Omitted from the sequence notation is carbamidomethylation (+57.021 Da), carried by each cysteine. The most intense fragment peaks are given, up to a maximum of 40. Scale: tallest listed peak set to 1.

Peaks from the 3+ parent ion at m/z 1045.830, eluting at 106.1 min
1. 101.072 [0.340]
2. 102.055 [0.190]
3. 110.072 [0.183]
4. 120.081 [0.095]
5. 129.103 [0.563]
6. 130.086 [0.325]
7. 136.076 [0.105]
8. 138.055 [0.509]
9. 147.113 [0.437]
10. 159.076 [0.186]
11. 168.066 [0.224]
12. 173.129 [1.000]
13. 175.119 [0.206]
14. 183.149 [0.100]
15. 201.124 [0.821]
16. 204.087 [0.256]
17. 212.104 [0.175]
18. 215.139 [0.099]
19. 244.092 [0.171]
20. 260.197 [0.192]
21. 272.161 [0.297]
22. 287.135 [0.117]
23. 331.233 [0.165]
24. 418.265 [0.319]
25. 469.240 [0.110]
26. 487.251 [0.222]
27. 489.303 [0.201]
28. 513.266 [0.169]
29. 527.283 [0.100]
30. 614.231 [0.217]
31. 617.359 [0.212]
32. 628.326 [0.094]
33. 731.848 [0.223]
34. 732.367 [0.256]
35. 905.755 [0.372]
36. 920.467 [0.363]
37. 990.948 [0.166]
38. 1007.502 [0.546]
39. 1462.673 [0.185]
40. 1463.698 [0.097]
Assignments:
y1 +K: 147.113
y2 +I: 260.197
y3 +A: 331.233
y4 +S: 418.265
y5 +A: 489.303
y6 +Q: 617.359
y9 +STD: 920.467
y10 +S: 1007.502
b2 +TV: 201.124
b3 +A: 272.161
b5 +SQ: 487.251
y1-H2O: 129.103
y1-NH3: 130.086
b5-H2O: 469.240
a2: 173.129
internal AS: 159.076
internal TL: 215.139
internal DQ: 244.092
internal ASQ: 287.135
internal PISTQ: 527.283
immonium Q: 101.072
immonium E: 102.055
Likeliest peptide: TVASQPISTQTLVEGEN[+0.9840]DEQSSTDQASAIK
ID confidence: 45%
Lower-ranked matches: TVASQPISTQ[+0.9840]TLVEGENDEQSSTDQASAIK, 25%; TVASQPISTQTLVEGENDEQ[+0.9840]SSTDQASAIK, 15%
Too few site-determining ions to place the modification firmly.
Species: Homo sapiens
Measured neutral mass: 3134.468 Da

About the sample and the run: Taxon: Homo sapiens. The sample: material: peripheral blood mononuclear cells; treatment: inflammatory stimulation plus dexamethasone; extract: cytoplasmic proteins. Digested with trypsin. Ion dissociation was performed by HCD.